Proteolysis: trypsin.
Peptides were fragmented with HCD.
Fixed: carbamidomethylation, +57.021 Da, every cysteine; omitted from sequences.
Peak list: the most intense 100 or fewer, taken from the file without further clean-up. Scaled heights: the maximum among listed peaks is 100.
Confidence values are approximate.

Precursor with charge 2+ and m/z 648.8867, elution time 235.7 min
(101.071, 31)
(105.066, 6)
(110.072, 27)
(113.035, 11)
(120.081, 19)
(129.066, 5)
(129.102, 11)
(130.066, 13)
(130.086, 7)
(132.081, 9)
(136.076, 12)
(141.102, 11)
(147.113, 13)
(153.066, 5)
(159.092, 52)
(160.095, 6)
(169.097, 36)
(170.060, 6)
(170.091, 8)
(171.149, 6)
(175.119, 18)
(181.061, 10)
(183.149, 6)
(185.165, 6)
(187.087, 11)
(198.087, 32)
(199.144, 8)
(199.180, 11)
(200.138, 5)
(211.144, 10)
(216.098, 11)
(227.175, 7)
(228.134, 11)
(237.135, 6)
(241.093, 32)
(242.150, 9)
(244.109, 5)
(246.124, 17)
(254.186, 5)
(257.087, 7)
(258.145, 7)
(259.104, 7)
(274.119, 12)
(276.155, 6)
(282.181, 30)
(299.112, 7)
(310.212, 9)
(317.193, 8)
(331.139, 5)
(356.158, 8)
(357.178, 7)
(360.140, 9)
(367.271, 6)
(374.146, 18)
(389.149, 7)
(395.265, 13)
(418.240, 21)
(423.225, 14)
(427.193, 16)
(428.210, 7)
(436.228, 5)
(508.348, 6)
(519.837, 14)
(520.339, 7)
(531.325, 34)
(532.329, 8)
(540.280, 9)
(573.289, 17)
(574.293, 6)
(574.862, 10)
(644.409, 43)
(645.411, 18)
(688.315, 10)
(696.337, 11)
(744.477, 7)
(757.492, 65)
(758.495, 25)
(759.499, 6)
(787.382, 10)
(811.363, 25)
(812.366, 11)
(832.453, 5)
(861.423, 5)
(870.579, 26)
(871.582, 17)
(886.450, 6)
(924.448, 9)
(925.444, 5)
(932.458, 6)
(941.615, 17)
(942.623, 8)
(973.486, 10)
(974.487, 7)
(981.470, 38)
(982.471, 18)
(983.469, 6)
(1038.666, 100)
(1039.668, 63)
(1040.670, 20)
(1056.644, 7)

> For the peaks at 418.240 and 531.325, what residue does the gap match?
The gap is 113.085, which matches leucine or isoleucine (L/I), residue mass 113.084.

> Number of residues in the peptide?
12 amino acid residues.

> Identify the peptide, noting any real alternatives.
[Carbamyl]-SQPAILLLTAAR - 0.99

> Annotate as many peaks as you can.
101.071: imm. Q | 175.119: y1 | 241.093: b2-H2O | 259.104: b2 | 282.181: internal PAI | 317.193: y3 | 356.158: b3 | 395.265: internal PAIL | 418.240: y4 | 427.193: b4 | 508.348: internal PAILL | 519.837: y10++ | 520.339: y10++ 13C | 531.325: y5 | 532.329: y5 13C | 540.280: b5 | 574.862: y11-H2O++ | 644.409: y6 | 645.411: y6 13C | 757.492: y7 | 758.495: y7 13C | 759.499: y7 13C2 | 870.579: y8 | 871.582: y8 13C | 941.615: y9 | 942.623: y9 13C | 1038.666: y10 | 1039.668: y10 13C | 1040.670: y10 13C2

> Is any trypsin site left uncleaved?
Zero missed sites.